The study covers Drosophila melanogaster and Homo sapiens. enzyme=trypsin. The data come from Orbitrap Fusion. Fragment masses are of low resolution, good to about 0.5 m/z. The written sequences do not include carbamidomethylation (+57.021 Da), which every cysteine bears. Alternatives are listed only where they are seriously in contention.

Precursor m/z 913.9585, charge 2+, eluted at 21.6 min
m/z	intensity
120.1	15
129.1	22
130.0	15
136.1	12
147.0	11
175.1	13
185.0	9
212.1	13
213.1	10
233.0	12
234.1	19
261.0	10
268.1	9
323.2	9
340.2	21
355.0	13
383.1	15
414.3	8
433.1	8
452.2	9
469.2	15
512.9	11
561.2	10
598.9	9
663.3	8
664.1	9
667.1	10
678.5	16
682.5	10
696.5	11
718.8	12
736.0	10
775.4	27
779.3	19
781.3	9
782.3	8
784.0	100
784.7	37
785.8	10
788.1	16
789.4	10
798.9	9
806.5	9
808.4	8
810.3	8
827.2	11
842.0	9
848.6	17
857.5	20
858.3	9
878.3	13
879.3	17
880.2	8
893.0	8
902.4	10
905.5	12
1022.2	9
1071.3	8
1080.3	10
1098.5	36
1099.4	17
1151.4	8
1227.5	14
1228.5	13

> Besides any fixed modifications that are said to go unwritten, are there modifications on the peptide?
No modification to report.

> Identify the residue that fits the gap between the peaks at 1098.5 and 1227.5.
The gap amounts to 129.0; the matching residue is glutamate (E) at residue mass 129.0.

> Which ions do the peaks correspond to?
175.1 [y1] | 561.2 [y5] | 779.3 [y7] | 878.3 [y8] | 1098.5 [y10] | 1227.5 [y11] | 678.5 [y12²⁺] | 784.0 [y14²⁺] | 857.5 [y15²⁺] | 261.0 [b2] | 340.2 [b3-H2O] | 1151.4 [a10] | 120.1 [F immonium] | 136.1 [Y immonium] | 1099.4 [y10+i] | 1228.5 [y11+i]

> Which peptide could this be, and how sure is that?
1) LFPNKEGYVMSSIEGR (secure)

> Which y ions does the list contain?
y1, y5, y7, y8, y10, y11, y12, y14 and y15.

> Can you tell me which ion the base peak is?
The identity of the m/z 784.0 peak is y14²⁺: the last 14 residues (PNKEGYVMSSIEGR), charge 2+.

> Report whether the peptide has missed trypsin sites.
Yes: after K5 (1 in all).